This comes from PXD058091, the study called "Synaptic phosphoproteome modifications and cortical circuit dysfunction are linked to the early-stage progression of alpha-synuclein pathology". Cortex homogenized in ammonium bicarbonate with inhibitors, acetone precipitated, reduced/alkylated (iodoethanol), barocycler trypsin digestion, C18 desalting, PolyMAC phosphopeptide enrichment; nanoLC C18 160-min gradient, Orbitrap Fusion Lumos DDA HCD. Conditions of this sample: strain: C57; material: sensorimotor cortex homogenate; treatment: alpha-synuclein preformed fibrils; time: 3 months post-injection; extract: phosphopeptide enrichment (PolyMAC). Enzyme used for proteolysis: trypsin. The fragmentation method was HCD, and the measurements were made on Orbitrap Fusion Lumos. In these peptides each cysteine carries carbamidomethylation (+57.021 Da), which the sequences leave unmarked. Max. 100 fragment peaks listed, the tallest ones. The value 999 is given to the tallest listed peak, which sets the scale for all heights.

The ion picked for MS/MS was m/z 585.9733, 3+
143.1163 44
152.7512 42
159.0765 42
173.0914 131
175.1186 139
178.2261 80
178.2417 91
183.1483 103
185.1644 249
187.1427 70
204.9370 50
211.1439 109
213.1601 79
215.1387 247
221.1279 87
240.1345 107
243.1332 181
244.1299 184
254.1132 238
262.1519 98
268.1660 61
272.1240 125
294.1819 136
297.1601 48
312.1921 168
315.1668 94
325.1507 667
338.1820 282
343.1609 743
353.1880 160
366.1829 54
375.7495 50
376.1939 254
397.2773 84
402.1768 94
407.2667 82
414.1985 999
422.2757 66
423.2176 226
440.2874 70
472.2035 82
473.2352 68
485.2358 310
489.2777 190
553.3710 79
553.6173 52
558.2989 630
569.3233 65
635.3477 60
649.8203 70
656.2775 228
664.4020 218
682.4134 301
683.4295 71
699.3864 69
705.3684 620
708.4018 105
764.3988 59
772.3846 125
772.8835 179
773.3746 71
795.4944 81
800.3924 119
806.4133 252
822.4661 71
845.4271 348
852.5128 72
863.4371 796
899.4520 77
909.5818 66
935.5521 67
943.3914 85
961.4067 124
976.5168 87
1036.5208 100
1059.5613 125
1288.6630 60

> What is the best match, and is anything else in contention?
* LEKPLTIGTFS[Phospho]LNSR, 0.99

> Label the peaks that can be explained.
y1 175.1186; a2 215.1387; b2 243.1332; y2 262.1519; int. PLT-18 294.1819; int. PLT 312.1921; int. LNS 315.1668; y6-98^2 353.1880; y3 376.1939; y6^2 402.1768; int. KPLT 440.2874; y8-18^2 472.2035; y4 489.2777; y5-98 558.2989; y5 656.2775; b6-18 664.4020; b6 682.4134; y6-98 705.3684; y13-98^2 708.4018; b7 795.4944; y7-98 806.4133; b8 852.5128; y8-98 863.4371; b9-18 935.5521; y8-18 943.3914; y8 961.4067; y9-98 976.5168

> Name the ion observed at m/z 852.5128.
Assignment for m/z 852.5128: b8, i.e. the first 8 residues (LEKPLTIG), charge 1+.

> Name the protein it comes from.
Copine-5 (Cpne5, Q8JZW4), residues 130 to 144.

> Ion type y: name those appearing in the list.
y1, y2, y3, y4, y5, y6 and y8.

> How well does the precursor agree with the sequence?
The theoretical value, m/z 585.9729, yields a relative error of +0.7 ppm.